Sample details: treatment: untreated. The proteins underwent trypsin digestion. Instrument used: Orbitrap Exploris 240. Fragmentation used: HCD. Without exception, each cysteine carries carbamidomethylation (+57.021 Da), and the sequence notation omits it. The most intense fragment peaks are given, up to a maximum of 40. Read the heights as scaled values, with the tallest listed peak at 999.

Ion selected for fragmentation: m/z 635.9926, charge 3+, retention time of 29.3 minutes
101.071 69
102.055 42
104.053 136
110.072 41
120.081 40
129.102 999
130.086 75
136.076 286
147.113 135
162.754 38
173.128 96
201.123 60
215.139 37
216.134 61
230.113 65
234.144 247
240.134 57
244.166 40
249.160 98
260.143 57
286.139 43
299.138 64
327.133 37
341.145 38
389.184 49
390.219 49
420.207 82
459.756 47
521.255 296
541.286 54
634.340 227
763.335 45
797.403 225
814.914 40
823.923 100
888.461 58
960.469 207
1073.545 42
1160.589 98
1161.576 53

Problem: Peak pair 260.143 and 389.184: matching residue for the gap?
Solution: Observed 129.041, residue mass 129.043, matched to glutamate (E).

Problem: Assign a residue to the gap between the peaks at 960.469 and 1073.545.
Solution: With a residue mass of 113.084, leucine or isoleucine (L/I) matches the gap of 113.076.

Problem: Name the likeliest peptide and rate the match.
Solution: MKETQKSIYYITGESK (secure)

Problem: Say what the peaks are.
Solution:
* 129.102 = y(1)-H2O
* 521.255 = y(5)
* 136.076 = imm Y
* 234.144 = y(2)
* 634.340 = y(6)
* 797.403 = y(7)
* 960.469 = y(8)
* 104.053 = imm M
* 147.113 = y(1)
* 823.923 = y(14) 2+
* 1160.589 = y(10)
* 173.128 = internal-SI-CO
* 420.207 = y(4)
* 130.086 = y(1)-NH3
* 101.071 = imm Q
* 230.113 = internal-TQ
* 299.138 = internal-YY-CO
* 216.134 = y(2)-H2O
* 201.123 = internal-SI
* 260.143 = b(2)
* 389.184 = b(3)
* 102.055 = imm E
* 1073.545 = y(9)
* 814.914 = y(14)-H2O 2+
* 215.139 = internal-IT
* 327.133 = internal-YY

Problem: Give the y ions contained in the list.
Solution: y1, y2, y4, y5, y6, y7, y8, y9, y10 and y14.